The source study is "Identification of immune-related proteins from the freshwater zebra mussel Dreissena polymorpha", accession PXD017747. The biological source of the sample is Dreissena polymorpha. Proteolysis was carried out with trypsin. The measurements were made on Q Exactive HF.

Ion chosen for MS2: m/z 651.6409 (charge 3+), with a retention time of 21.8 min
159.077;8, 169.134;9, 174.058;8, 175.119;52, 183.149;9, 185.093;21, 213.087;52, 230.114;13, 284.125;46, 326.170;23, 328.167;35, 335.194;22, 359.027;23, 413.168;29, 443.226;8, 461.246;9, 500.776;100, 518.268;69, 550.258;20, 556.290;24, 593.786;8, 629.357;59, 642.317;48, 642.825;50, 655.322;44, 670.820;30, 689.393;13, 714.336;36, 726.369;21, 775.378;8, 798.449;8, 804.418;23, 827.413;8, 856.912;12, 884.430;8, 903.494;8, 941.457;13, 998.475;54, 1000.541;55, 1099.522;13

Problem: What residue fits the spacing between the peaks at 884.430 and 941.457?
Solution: The observed gap, 57.027, agrees with the residue mass of glycine (G), 57.021.

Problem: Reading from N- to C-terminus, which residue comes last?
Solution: The residue is arginine (R).

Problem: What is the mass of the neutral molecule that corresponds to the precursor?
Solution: The calculation (m/z − 1.00728) × 3 returns 1951.901 Da.

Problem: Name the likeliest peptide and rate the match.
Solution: LPDAESGPSTGGGTAHGGGTAR
Match confidence: 99%

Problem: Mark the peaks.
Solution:
m/z 159.08: internal-TG
m/z 175.12: y1
m/z 183.15: a2
m/z 185.09: internal-PS
m/z 213.09: internal-PD
m/z 230.11: internal-GTA
m/z 284.13: internal-PDA
m/z 326.17: b3
m/z 328.17: y7²⁺
m/z 413.17: internal-PDAE
m/z 461.25: y5
m/z 518.27: y6
m/z 550.26: y13²⁺
m/z 593.79: y14²⁺
m/z 642.32: y15²⁺
m/z 655.32: y7
m/z 670.82: y16²⁺
m/z 714.34: y17²⁺
m/z 726.37: y8
m/z 827.41: y9
m/z 884.43: y10
m/z 941.46: y11
m/z 998.48: y12
m/z 1099.52: y13

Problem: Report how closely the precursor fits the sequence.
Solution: That is an error of +1.3 ppm, since the calculated m/z is 651.6401.

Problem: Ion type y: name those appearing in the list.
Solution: y1, y5, y6, y7, y8, y9, y10, y11, y12, y13, y14, y15, y16 and y17.